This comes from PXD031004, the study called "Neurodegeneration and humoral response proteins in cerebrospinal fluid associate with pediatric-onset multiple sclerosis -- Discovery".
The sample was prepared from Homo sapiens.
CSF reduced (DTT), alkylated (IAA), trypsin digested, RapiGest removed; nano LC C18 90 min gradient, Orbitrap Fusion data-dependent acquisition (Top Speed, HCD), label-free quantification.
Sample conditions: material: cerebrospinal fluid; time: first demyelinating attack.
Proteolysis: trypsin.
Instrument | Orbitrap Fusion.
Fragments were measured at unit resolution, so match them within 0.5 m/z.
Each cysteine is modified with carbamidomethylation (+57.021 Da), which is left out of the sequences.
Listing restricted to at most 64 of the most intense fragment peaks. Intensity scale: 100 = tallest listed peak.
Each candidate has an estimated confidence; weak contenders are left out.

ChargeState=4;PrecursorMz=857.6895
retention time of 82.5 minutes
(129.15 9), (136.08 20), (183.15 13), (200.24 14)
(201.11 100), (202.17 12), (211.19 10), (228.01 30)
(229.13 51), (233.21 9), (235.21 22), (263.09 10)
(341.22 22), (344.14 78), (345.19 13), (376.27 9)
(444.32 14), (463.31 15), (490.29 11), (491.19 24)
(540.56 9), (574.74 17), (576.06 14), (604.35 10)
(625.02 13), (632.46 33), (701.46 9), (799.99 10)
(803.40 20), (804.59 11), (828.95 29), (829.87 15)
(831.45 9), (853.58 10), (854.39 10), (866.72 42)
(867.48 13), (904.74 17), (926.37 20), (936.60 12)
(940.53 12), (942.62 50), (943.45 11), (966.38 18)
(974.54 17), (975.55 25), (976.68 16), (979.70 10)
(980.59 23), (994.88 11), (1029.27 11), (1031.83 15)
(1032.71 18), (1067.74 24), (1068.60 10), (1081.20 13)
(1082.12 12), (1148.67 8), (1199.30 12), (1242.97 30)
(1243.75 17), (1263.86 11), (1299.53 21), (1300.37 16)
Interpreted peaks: 444.32 y4; 940.53 y9; 1263.86 y12 +PLI; 632.46 y12++; 854.39 y15++ +WEK; 994.88 y18++ +HGS; 1199.30 y21++ +FDF; 799.99 y21+++; 1242.97 y22++ +S; 828.95 y22+++; 1299.53 y23++ +L; 866.72 y23+++; 942.62 y25+++ +NL; 229.13 b2 +DL; 344.14 b3 +D; 491.19 b4 +F; 604.35 b5 +I; 831.45 b7 +NL; 129.15 y1-H2O; 1148.67 y11-H2O; 211.19 b2-H2O; 201.11 a2; 803.40 a7; 926.37 y17++ or b8-H2O
Candidates:
#1 DLDFINLLSFDFHGSWEKPLITGHNSPLSK | high
PTMs: none; Precursor error: +1.2 ppm; Intensity explained: 51%; Backbone bonds with an ion: 12 of 29; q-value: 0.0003; Source protein: Chitinase-3-like protein 2 (CHI3L2, Q15782); Location: 203-232; Species: Homo sapiens